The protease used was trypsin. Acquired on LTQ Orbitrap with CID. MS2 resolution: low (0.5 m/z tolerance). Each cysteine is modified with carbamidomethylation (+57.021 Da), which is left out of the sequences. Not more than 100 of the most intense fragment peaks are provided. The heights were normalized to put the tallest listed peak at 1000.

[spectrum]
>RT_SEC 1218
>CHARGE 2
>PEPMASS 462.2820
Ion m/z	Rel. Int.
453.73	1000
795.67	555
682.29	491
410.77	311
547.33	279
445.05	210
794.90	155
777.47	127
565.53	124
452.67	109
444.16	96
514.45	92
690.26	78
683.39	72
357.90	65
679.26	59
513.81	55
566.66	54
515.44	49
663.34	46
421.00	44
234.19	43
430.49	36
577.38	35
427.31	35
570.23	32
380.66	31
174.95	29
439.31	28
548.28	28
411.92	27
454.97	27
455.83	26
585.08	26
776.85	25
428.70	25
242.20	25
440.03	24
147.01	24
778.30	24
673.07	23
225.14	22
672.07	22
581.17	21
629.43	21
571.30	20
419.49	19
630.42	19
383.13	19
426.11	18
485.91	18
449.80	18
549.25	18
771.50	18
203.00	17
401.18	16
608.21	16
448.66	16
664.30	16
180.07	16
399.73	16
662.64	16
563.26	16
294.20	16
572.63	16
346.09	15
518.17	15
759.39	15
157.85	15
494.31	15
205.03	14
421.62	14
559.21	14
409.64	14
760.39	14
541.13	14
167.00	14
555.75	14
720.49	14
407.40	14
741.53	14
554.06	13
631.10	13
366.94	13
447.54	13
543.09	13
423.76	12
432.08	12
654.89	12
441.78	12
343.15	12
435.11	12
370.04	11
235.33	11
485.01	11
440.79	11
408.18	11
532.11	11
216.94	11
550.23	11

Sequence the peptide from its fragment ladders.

The precursor has m/z 462.2820 and charge 2+, which gives a neutral mass of 922.549 Da.

Stepping through the y ions from the C-terminus, beginning from water plus a proton (19.018):
y1 147.01: +127.99 = K/Q
y2 234.19: +87.18 = S
y(n) 682.29: +448.10 = a stretch that the mass alone does not identify
y(n) 795.67: +113.38 = L/I
Delta mass, final y ion to intact peptide (MH+): 127.89 = K/Q

The b series is read from the N-terminus and starts from a proton (1.007):
b2 242.20: +241.19 = maybe K/Q + L/I; order not shown
b4 430.49: +188.29 = maybe G + M, or S + T; order not shown
b5 577.38: +146.89 = F
b7 777.47: +200.09 = maybe A + E, or L/I + S, or T + V; order not shown
From the final b ion to the full peptide (MH+, water subtracted): 128.08 = K/Q

From b 577.38, y 234.19 and the neutral mass: 112.99 = L/I

Combined: (K/Q)L[gap 188.29]FLS(K/Q). These steps give only the mass of each gap. L is written for L/I.

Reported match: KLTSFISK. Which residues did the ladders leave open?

188.29 Da is TS, whose residues add up to 188.080.
Peptide mass: 922.549 Da (calculated).

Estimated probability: 0.99
Interpreted peaks: 147.01 y1 | 225.14 b2-NH3 | 234.19 y2 | 242.20 b2 | 430.49 b4 | 453.73 prec-H2O^2+ | 577.38 b5 | 682.29 y6 | 683.39 y6 M+1 | 777.47 b7 | 778.30 b7 M+1 | 795.67 y7